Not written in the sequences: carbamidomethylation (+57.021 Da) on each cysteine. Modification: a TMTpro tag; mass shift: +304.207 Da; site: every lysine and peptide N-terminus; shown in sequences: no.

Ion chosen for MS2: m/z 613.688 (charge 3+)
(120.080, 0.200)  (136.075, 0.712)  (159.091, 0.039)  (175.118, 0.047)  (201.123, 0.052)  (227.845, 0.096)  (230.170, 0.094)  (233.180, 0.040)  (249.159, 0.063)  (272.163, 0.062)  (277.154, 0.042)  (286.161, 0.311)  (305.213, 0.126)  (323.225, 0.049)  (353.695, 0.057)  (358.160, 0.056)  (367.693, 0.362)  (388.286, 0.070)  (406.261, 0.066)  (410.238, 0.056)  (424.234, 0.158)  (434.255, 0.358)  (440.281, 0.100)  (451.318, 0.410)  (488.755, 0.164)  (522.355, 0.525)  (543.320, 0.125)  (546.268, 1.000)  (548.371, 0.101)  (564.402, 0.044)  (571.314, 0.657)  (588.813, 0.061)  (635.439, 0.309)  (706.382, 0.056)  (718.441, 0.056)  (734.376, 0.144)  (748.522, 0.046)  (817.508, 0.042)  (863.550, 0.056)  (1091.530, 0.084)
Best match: EHYLEDILAK (99%)
Mods: only the fixed ones
Chemical formula: C72[13C]14H137N15[15N]4O24
Calculated monoisotopic mass: 1838.0435 Da
Bonds covered: 9 of 9
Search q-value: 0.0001
Protein match: ATP-dependent RNA helicase DHX30 (DHX30, Q7L2E3)
Protein positions: 620-629
Organism: Homo sapiens
Neutral mass: 1838.042 Da
Marked peaks:
(120.080, 0.200) [unknown]  (136.075, 0.712) [Imm-Y]  (159.091, 0.039) [unknown]  (175.118, 0.047) [unknown]  (201.123, 0.052) [unknown]  (227.845, 0.096) [unknown]  (230.170, 0.094) [unknown]  (233.180, 0.040) [unknown]  (249.159, 0.063) [unknown]  (272.163, 0.062) [unknown]  (277.154, 0.042) [b_2-H2O++]  (286.161, 0.311) [b_2++]  (305.213, 0.126) [tag ion]  (323.225, 0.049) [unknown]  (353.695, 0.057) [unknown]  (358.160, 0.056) [internal-LED]  (367.693, 0.362) [b_3++]  (388.286, 0.070) [unknown]  (406.261, 0.066) [a_1]  (410.238, 0.056) [unknown]  (424.234, 0.158) [b_4++]  (434.255, 0.358) [b_1]  (440.281, 0.100) [unknown]  (451.318, 0.410) [y_1]  (488.755, 0.164) [b_5++]  (522.355, 0.525) [y_2]  (543.320, 0.125) [a_2]  (546.268, 1.000) [b_6++]  (548.371, 0.101) [unknown]  (564.402, 0.044) [unknown]  (571.314, 0.657) [b_2]  (588.813, 0.061) [unknown]  (635.439, 0.309) [y_3]  (706.382, 0.056) [a_3]  (718.441, 0.056) [unknown]  (734.376, 0.144) [b_3]  (748.522, 0.046) [y_4]  (817.508, 0.042) [unknown]  (863.550, 0.056) [y_5]  (1091.530, 0.084) [b_6]

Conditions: Sample source (organism): Homo sapiens. The sample: method: TMTpro 18-plex, Orbitrap HCD MS2. Peptides were produced with trypsin as the protease. Fragmentation method: HCD.